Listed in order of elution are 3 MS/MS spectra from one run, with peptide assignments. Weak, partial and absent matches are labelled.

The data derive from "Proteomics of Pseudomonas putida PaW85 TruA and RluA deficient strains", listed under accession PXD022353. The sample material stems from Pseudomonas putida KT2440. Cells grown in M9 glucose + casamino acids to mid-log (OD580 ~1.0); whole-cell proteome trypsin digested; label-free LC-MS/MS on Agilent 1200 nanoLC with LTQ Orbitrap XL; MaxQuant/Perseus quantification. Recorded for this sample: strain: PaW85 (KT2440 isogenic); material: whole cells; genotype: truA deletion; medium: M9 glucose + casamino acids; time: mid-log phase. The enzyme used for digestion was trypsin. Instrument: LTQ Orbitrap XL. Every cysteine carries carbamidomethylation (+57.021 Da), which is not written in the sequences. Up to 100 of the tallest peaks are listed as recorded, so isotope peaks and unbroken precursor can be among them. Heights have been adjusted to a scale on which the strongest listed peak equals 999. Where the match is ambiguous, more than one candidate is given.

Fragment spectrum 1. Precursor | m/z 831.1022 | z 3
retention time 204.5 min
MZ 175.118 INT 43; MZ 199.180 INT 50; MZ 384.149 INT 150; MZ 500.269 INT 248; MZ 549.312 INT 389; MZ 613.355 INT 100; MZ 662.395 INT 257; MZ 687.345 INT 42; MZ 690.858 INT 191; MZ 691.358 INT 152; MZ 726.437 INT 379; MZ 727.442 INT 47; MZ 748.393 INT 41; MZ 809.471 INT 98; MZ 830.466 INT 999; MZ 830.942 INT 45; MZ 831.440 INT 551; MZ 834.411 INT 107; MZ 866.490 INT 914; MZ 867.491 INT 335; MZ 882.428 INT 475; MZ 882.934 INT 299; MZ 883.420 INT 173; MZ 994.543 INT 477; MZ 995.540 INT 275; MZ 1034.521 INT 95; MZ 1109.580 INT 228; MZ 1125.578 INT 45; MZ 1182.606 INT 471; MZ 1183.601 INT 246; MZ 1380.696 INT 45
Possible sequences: {"LIKEELPN[+0.9840]GNPTGMQGFIFNIR with an M+2 precursor": "medium", "LIKEELPNGN[+0.9840]PTGMQGFIFNIR with an M+2 precursor": "very low"}
From protein: Microcin C transporter-periplasmic binding protein (yejA, Q88FF0) | Protein positions: 300-321 | Observed mass: 2490.285 Da (M+2 peak)
Peak labels under the best match:
mz,ion
175.118,y(1)
199.180,a(2)
384.149,int PN[+0.9840]GN
500.269,int IKEE
549.312,y(4)
613.355,b(5)
662.395,y(5)
690.858,y(12)^2+
691.358,y(12)^2+ M+1
726.437,b(6)
727.442,b(6) M+1
809.471,y(6)
866.490,y(7)
867.491,y(7) M+1
882.428,y(16)^2+
882.934,y(16)^2+ M+1
994.543,y(8)
995.540,y(8) M+1
1109.580,b(10)
1125.578,y(9)
1182.606,y(10)
1183.601,y(10) M+1
1380.696,y(12)

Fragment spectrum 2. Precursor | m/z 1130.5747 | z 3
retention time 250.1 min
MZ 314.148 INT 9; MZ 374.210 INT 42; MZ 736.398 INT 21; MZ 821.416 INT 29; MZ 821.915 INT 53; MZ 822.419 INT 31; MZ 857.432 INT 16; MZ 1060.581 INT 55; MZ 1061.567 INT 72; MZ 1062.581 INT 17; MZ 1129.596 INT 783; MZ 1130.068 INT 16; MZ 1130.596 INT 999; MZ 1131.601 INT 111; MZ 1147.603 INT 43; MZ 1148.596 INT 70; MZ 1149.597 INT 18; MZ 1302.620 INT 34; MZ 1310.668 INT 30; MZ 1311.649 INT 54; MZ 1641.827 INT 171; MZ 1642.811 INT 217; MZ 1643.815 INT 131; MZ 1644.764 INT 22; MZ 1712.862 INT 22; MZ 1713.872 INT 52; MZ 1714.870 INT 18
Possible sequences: {"LIM[+15.9949]PGNITFATDSANIAPSFYSPLNNLAGSFK with an M+2 precursor": "low", "LIM[+15.9949]PGN[+0.9840]ITFATDSANIAPSFYSPLNNLAGSFK with an M+1 precursor": "very low"}
The 1 Da shift has two readings: isotope or deamidation.
Observed mass: 3388.702 Da (M+2 peak)
Peak labels under the best match:
mz,ion
374.210,b(3)
736.398,y(7)
821.416,y(15)^2+
821.915,y(15)^2+ M+1
822.419,y(15)^2+ M+2
1060.581,y(10)
1147.603,y(11)
1310.668,y(12)
1641.827,y(15)
1712.862,y(16)
1713.872,y(16) M+1
1714.870,y(16) M+2

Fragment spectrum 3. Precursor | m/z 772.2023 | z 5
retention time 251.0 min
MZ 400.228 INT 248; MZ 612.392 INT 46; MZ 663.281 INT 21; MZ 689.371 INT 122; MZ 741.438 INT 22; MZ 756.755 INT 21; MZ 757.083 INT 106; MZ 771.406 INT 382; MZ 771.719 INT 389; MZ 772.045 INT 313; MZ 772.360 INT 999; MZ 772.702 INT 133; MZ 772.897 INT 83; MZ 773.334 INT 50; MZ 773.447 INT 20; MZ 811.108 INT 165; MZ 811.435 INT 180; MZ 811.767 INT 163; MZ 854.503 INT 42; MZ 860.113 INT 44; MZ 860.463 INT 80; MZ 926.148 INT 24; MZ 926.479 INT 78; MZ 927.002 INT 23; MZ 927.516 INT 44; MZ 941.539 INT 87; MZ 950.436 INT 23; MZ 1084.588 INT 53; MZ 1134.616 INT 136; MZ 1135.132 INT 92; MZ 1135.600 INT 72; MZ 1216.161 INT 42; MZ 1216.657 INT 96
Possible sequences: {"ALGYSTEEVLNTFYTTNVFHISGEKLSLELVPQR with an M+1 precursor": "fairly high"}
Theoretical neutral mass: 3854.9731 Da | Intensity explained: 28% | Backbone bonds with an ion: 11 of 33 | From protein: DNA-directed RNA polymerase subunit beta (rpoB, Q88QP2) | Protein positions: 216-249 | Observed mass: 3855.975 Da (M+1 peak)
Peak labels:
mz,ion
400.228,y(3)
612.392,y(5)
689.371,y(18)^3+
741.438,y(6)
756.755,y(20)^3+
757.083,y(20)^3+ M+1
811.108,y(21)^3+
854.503,y(7)
860.113,y(22)^3+
927.002,y(16)^2+
941.539,y(8)
950.436,b(9)
1134.616,y(20)^2+
1216.161,y(21)^2+
1216.657,y(21)^2+ M+1